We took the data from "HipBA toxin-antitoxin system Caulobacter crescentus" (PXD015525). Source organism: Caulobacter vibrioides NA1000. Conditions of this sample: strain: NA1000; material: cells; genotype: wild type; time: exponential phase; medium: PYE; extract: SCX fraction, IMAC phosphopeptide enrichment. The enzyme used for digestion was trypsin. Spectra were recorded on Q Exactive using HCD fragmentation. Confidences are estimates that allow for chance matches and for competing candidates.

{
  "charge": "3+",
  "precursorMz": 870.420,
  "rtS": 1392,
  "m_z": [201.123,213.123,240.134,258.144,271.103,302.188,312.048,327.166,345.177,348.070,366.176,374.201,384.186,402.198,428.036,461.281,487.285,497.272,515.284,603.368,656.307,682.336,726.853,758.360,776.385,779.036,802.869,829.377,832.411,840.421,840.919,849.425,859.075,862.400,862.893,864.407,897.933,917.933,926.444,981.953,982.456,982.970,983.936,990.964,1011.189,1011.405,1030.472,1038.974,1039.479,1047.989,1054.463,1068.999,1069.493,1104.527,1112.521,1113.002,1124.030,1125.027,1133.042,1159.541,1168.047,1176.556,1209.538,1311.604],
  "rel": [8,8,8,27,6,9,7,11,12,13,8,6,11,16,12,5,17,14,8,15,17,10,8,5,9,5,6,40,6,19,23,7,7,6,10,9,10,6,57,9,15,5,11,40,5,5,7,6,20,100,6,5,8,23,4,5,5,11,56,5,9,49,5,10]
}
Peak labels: 603.368 is y5, 302.188 is y5(2+), 726.853 is y12(2+), 776.385 is y13(2+) +V, 840.421 is y14(2+) +Q, 897.933 is y15(2+) +D, 926.444 is y16(2+) +G, 990.964 is y17(2+) +E, 1047.989 is y18(2+) +N, 1104.527 is y19(2+) +L, 1133.042 is y20(2+) +G, 1176.556 is y21(2+) +S, 258.144 is b3 +SGL, 345.177 is b4 +S, 402.198 is b5 +G, 515.284 is b6 +L, 758.360 is b8 +NE, 682.336 is y11-H2O(2+), 917.933 is y16-NH3(2+), 981.953 is y17-H2O(2+), 982.456 is y17-NH3(2+), 1038.974 is y18-H2O(2+), 1039.479 is y18-NH3(2+), 1124.030 is y20-H2O(2+), 1168.047 is y21-NH3(2+), 240.134 is b3-H2O, 327.166 is b4-H2O, 384.186 is b5-H2O, 497.272 is b6-H2O, 374.201 is a5, 487.285 is a6, 864.407 is parent-H2O(3+), 201.123 is int(LS), 840.919 is y14(2+) isotope
Call: SGLSGLNEGDQVAYELEEDRRSGK (0.90)
Mods: none
Formula: C107H173N33O43
Calculated mass: 2608.2365 Da
Matched intensity: 72%
Bond coverage: 11 of 23
Neutral mass: 2608.238 Da
Order not fixed by the main ion series: S1-L3, A13-D19, R20-K24